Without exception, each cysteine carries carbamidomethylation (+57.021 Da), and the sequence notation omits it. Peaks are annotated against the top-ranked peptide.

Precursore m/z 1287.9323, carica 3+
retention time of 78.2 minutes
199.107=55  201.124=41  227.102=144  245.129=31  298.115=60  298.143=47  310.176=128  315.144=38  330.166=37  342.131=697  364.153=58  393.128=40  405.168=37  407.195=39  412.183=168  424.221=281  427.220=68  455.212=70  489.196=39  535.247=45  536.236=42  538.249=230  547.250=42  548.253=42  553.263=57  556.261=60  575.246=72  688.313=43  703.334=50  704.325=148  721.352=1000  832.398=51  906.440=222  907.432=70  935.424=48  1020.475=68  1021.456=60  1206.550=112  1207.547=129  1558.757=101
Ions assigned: 721.352 -> y6, 342.131 -> internal-PED, 424.221 -> y3, 906.440 -> y8, 412.183 -> internal-PAEN, 704.325 -> y6-NH3, 227.102 -> b2-NH3, 1207.547 -> y10 M+1, 310.176 -> y2, 1206.550 -> y10, 1558.757 -> b13, 575.246 -> internal-PAENY, 455.212 -> internal-PEDI, 1020.475 -> y9, 556.261 -> internal-PEDIT, 364.153 -> internal-TDF, 553.263 -> y4, 832.398 -> y7-NH3, 703.334 -> y6-H2O, 935.424 -> b8, 535.247 -> y4-H2O, 536.236 -> y4-NH3, 201.124 -> internal-SL, 393.128 -> internal-TCM, 407.195 -> y3-NH3, 489.196 -> internal-FPED, 315.144 -> internal-WQ, 330.166 -> internal-ITD, 245.129 -> internal-FP
Best hit: DKVSLTCMITDFFPEDITVEWQWNGQPAENYK (good, 90%)
Molecular formula: C174H253N41O55S2; Mass error: +1.3 ppm; Backbone bonds with an ion: 9 of 31; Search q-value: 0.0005; Measured neutral mass: 3860.775 Da; Order not fixed by the main ion series: D1-M8, I9-F13, P14-Q22, G25-Q26, P27-A28, Y31-K32

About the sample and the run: The sample was prepared from Homo sapiens. Sample conditions: strain: HUDEP-2. The digest was prepared with trypsin. Fragmentation by HCD; spectra measured on Q Exactive.